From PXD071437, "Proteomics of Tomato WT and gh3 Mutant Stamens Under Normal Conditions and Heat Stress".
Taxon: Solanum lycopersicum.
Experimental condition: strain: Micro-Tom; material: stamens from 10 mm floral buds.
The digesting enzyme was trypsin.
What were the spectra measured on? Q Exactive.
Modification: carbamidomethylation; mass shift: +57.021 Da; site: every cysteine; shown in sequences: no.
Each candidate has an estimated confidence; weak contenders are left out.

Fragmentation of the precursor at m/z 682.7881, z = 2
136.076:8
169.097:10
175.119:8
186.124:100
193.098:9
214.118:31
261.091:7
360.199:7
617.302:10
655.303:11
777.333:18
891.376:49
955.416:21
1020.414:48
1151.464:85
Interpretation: NVMENCQENAR - 99%
PTMs: only the fixed ones; Elemental formula: C51H85N19O21S2; Calculated monoisotopic mass: 1363.5609 Da; From protein: Glutamate decarboxylase (LeGAD2, B1Q3F1); Residues: 342-352; Taxon: Solanum lycopersicum; Measured neutral mass: 1363.562 Da; Residues the ladder does not order: N1-V2, Q7-E8, N9-A10
Ion assignments: 175.119 y1, 186.124 a2, 214.118 b2, 261.091 int(ME), 360.199 y3, 617.302 y5, 777.333 y6, 891.376 y7, 1020.414 y8, 1151.464 y9